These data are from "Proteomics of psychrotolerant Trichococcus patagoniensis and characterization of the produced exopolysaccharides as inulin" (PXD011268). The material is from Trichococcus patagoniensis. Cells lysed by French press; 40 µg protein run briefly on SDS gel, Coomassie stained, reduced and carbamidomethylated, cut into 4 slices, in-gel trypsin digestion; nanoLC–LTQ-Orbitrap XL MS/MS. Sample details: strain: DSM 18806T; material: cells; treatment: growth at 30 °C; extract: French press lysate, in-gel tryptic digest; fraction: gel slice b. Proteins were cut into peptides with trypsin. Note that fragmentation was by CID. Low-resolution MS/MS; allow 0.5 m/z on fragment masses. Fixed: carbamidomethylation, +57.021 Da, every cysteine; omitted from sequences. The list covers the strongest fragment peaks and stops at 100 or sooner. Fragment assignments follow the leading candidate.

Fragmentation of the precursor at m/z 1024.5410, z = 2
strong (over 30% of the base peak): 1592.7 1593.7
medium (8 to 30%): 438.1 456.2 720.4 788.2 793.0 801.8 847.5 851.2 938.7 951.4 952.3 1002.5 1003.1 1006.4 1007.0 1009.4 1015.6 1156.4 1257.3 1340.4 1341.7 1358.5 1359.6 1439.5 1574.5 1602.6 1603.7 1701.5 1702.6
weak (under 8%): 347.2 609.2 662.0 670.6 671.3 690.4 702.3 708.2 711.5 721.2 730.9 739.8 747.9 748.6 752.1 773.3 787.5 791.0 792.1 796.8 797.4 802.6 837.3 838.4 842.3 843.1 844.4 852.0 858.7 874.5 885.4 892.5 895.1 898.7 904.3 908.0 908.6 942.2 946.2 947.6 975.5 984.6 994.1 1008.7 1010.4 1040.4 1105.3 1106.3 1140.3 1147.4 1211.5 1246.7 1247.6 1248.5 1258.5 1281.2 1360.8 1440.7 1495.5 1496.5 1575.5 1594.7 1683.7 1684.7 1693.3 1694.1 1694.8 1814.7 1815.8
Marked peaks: 347.2 y3, 609.2 y5, 708.2 y6, 837.3 y7, 1009.4 y9, 1156.4 y10, 1358.5 y12, 1592.7 y14, 796.8 y14++, 847.5 y15++, 456.2 b5, 1140.3 b11, 1211.5 b12, 1340.4 b13, 1439.5 b14, 720.4 b14++, 1602.6 b15, 801.8 b15++, 1701.5 b16, 851.2 b16++, 1814.7 b17, 951.4 b18++, 438.1 b5-H2O, 773.3 b8-H2O, 1683.7 b16-H2O, 1015.6 precursor-H2O++, 1010.4 y9 iso1, 1359.6 y12 iso1, 1440.7 b14 iso1, 1593.7 y14 iso1, 1603.7 b15 iso1, 1684.7 b16-H2O iso1, 1702.6 b16 iso1, 1815.8 b17 iso1
Possible identities:
1. PGSITPHTTFTAEVYVLSK, 99%
Mods: none
Calculated mass: 2047.0626 Da
Error: +2.4 ppm
Share of listed intensity explained: 52%
Bond coverage: 13 of 18
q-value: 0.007
From protein: Elongation factor Tu (tuf, A0A2T5IP87)
Residues: 297-315
Species: Trichococcus patagoniensis